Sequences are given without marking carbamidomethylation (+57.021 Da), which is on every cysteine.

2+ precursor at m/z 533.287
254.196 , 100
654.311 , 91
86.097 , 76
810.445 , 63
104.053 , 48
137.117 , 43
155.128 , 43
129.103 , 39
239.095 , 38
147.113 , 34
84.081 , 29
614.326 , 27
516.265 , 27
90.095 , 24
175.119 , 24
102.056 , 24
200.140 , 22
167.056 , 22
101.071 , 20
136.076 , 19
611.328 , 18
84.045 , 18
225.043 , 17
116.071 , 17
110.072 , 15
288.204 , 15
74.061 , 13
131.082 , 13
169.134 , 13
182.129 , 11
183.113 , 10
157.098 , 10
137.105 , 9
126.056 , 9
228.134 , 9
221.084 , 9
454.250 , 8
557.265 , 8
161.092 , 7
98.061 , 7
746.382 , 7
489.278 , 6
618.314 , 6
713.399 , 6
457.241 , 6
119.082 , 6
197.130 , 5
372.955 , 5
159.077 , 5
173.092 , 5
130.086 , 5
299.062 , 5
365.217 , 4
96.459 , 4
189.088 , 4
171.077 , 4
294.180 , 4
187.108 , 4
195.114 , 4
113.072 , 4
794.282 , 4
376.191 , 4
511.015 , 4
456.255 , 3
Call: ASPPVASSDVK[Label:13C(6)15N(2)], 99%
Modified residues: a heavy SILAC label on K11
Matched intensity: 28%
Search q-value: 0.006
Neutral mass: 1064.559 Da
Fragment matches:
m/z 131.082: a2
m/z 137.117: y1-H2O
m/z 155.128: y1
m/z 159.077: b2
m/z 228.134: a3
m/z 254.196: y2
m/z 294.180: internal PPV
m/z 365.217: internal PPVA
m/z 454.250: y9²⁺
m/z 456.255: y4
m/z 614.326: y6
m/z 713.399: y7
m/z 810.445: y8

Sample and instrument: Digest: trypsin. Data acquired on Q Exactive Plus. Note that fragments of known charge are reported as if singly charged.